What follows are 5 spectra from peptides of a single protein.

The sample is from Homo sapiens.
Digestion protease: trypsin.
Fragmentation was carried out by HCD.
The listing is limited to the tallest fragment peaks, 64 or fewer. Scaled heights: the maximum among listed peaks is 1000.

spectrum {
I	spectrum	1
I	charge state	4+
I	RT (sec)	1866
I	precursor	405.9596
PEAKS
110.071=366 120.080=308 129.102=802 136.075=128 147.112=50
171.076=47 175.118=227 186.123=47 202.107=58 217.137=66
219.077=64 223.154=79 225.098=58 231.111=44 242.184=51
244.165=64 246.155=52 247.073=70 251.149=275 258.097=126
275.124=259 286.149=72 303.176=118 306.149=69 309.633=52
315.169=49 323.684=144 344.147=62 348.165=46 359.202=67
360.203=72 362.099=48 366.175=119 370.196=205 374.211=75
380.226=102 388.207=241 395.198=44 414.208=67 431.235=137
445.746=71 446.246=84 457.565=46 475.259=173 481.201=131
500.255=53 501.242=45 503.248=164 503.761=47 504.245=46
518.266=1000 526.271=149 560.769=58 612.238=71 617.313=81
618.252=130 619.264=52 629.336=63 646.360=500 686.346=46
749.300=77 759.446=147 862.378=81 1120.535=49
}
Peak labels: 175.12 (y1), 303.18 (y2), 431.24 (y3), 518.27 (y4), 646.36 (y5), 323.68 (y5++), 759.45 (y6), 380.23 (y6++), 445.75 (y7++), 1120.54 (y9), 560.77 (y9++), 617.31 (y10++), 457.57 (y11+++), 503.25 (y12+++), 251.15 (b2), 388.21 (b3), 366.18 (b6++), 862.38 (b7), 286.15 (y2-NH3), 414.21 (y3-NH3), 500.26 (y4-H2O), 501.24 (y4-NH3), 629.34 (y5-NH3), 315.17 (y5-NH3++), 370.20 (b3-H2O), 223.15 (a2), 219.08 (DM-CO internal), 242.18 (LK internal), 247.07 (DM internal), 275.12 (HH internal), 344.15 (LDD internal), 362.10 (DDM internal), 481.20 (HLDD internal), 110.07 (imm. H)
Sequences that fit:
1. IHHLDDMLKSQQR: 0.99

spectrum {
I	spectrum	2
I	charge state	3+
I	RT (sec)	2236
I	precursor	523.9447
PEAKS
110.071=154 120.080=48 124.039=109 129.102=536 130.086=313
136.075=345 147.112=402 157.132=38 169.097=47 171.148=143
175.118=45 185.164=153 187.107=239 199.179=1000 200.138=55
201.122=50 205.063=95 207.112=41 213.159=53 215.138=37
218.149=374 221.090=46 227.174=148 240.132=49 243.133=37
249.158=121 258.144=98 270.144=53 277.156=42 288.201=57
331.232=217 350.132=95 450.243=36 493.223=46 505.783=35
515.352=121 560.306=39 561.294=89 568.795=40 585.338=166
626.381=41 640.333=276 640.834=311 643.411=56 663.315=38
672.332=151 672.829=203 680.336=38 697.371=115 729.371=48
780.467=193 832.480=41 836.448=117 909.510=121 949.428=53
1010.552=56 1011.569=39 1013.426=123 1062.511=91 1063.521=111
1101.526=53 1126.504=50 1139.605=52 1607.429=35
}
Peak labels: 147.11 (y1), 218.15 (y2), 331.23 (y3), 515.35 (y5), 643.41 (y6), 780.47 (y7), 909.51 (y8), 1010.55 (y9), 505.78 (y9++), 1139.61 (y10), 672.33 (y12++), 227.17 (b2), 1126.50 (b10), 129.10 (y1-H2O), 130.09 (y1-NH3), 200.14 (y2-H2O), 201.12 (y2-NH3), 626.38 (y6-NH3), 561.29 (y10-H2O++), 640.33 (y12-CH4SO++), 1062.51 (b10-CH4SO), 199.18 (a2), 205.06 (GM[Oxidation] internal), 450.24 (HQAL internal), 110.07 (imm. H), 640.83 (y12-CH4SO++ M+1), 672.83 (y12++ M+1), 1063.52 (b10-CH4SO M+1)
Sequences that fit:
1. LLGM[Oxidation]ETEHQALLAK: 0.99

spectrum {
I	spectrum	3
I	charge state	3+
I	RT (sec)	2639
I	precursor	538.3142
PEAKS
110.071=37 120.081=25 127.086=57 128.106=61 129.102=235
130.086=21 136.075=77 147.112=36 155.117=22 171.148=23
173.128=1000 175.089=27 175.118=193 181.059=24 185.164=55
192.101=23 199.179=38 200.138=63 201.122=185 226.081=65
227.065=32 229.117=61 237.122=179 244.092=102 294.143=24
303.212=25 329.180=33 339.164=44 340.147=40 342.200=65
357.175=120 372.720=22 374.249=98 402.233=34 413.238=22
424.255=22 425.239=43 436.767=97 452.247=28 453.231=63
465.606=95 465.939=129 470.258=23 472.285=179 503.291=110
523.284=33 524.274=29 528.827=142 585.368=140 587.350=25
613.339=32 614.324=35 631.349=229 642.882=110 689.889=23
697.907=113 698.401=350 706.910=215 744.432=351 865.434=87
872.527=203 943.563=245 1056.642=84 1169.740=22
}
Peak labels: 175.12 (y1), 303.21 (y2), 374.25 (y3), 503.29 (y4), 631.35 (y5), 744.43 (y6), 372.72 (y6++), 872.53 (y7), 436.77 (y7++), 943.56 (y8), 472.29 (y8++), 1056.64 (y9), 528.83 (y9++), 1169.74 (y10), 585.37 (y10++), 642.88 (y11++), 706.91 (y12++), 201.12 (b2), 329.18 (b3), 613.34 (y5-H2O), 614.32 (y5-NH3), 697.91 (y12-H2O++), 698.40 (y12-NH3++), 173.13 (a2), 200.14 (AK internal), 229.12 (DL internal), 244.09 (QD internal), 342.20 (DLL internal), 357.18 (QDL internal), 413.24 (DLLA internal), 470.26 (QDLL internal)
Sequences that fit:
1. TVQDLLAKLQEAKR: 0.99

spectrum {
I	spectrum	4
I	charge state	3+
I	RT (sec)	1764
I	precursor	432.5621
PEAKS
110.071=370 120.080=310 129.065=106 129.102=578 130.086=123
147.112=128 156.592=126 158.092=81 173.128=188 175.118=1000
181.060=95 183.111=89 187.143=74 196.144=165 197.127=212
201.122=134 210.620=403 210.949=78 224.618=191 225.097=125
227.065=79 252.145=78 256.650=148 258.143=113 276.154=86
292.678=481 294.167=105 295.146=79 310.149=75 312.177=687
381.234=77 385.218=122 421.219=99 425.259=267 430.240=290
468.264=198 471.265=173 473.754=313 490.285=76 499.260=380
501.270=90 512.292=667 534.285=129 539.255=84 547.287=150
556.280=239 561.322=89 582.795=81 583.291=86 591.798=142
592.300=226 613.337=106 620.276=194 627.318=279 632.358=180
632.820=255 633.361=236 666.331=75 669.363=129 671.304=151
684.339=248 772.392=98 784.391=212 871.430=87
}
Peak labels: 175.12 (y1), 312.18 (y2), 156.59 (y2++), 425.26 (y3), 512.29 (y4), 256.65 (y4++), 627.32 (y5), 684.34 (y6), 534.29 (y9++), 591.80 (y10++), 385.22 (b3), 499.26 (b4), 669.36 (b6), 784.39 (b7), 871.43 (b8), 158.09 (y1-NH3), 294.17 (y2-H2O), 666.33 (y6-H2O), 582.80 (y10-H2O++), 583.29 (y10-NH3++), 201.12 (a2), 471.27 (a4), 110.07 (imm. H)
Sequences that fit:
1. LDRNLGDSLHR: 0.99

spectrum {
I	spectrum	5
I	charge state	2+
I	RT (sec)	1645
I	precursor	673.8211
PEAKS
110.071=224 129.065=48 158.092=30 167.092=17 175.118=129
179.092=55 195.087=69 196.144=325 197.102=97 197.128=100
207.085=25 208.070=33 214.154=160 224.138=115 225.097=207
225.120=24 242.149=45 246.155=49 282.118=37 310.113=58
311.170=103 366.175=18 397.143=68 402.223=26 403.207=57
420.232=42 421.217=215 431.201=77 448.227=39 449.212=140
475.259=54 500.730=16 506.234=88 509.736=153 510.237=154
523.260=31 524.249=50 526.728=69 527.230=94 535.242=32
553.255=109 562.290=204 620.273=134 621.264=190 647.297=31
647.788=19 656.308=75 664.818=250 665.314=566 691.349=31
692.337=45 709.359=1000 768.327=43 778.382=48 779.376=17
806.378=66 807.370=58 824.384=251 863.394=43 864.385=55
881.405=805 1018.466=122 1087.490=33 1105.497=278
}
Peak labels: 175.12 (y1), 246.16 (y2), 475.26 (y4), 562.29 (y5), 709.36 (y6), 824.38 (y7), 881.41 (y8), 1018.47 (y9), 509.74 (y9++), 1105.50 (y10), 553.26 (y10++), 242.15 (b2), 523.26 (b5), 158.09 (y1-NH3), 691.35 (y6-H2O), 692.34 (y6-NH3), 806.38 (y7-H2O), 863.39 (y8-H2O), 864.39 (y8-NH3), 500.73 (y9-H2O++), 1087.49 (y10-H2O), 224.14 (b2-H2O), 225.12 (b2-NH3), 311.17 (b3-H2O), 448.23 (b4-H2O), 449.21 (b4-NH3), 506.23 (b5-NH3), 620.27 (b6-H2O), 621.26 (b6-NH3), 768.33 (b7-NH3), 214.15 (a2), 664.82 (precursor-H2O++), 665.31 (precursor-NH3++), 167.09 (HG-CO internal), 195.09 (HG internal), 197.10 (SH-CO internal), 207.09 (SH-H2O internal), 225.10 (SH internal), 282.12 (SHG internal), 310.11 (HGN[Deamidated] internal), 397.14 (SHGN[Deamidated] internal), 110.07 (imm. H), 510.24 (y9++ M+1)
Sequences that fit:
1. QISHGN[Deamidated]FSTQAR: 0.99

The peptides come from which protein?
Tuftelin (TUFT1, Q9NNX1).

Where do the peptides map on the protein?
LDRNLGDSLHR (124-134), TVQDLLAKLQEAKR (175-188), LLGMETEHQALLAK (236-249), IHHLDDMLKSQQR (288-300), QISHGNFSTQAR (351-362).

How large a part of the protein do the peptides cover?
Coverage = 64/390 residues = 16%.